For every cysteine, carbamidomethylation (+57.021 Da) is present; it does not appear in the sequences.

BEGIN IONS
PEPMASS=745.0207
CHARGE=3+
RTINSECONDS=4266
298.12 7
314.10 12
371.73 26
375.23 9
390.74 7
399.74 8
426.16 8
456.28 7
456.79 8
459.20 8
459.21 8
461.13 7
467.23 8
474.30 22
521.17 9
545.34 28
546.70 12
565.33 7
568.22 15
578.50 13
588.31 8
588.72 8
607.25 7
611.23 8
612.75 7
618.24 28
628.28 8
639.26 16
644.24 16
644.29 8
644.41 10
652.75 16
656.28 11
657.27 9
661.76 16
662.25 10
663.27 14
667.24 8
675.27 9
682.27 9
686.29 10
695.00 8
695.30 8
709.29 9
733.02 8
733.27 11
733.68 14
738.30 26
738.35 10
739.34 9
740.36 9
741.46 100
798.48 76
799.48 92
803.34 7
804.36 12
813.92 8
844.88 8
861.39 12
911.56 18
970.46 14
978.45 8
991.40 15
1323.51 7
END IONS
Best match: EHQNFFGMDESLGPVAVSLR (prob. 99%)
Modified residues: none; Mass error: -10.3 ppm; Backbone bonds with an ion: 11 of 19; Protein match: Signal-induced proliferation-associated protein 1 (SIPA1, Q96FS4); Position in protein: 227-246; Protein's organism: Homo sapiens; Residues the ladder does not order: E1-F5, G7-M8, D9-E10, S18-R20
Assigned peaks: [(375.23, "y3"), (390.74, "y8-H2O^2"), (399.74, "y8^2"), (456.28, "y9^2"), (456.79, "y9^2+i"), (474.30, "y4"), (545.34, "y5"), (618.24, "b10^2"), (628.28, "a5"), (639.26, "b5-NH3"), (644.41, "y6"), (652.75, "b11-H2O^2"), (656.28, "b5"), (661.76, "b11^2"), (709.29, "b12-H2O^2"), (738.30, "b13-NH3^2"), (739.34, "precursor-NH3^3"), (741.46, "y7"), (798.48, "y8"), (803.34, "b6"), (844.88, "b15^2"), (911.56, "y9"), (991.40, "b8")]

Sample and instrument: The sample derives from Homo sapiens. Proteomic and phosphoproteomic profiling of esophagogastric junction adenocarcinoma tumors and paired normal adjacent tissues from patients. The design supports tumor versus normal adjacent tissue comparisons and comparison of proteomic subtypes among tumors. Recorded for this sample: material: esophagogastric junction tissue. The sample was digested using trypsin. Analysis was carried out on autoflex.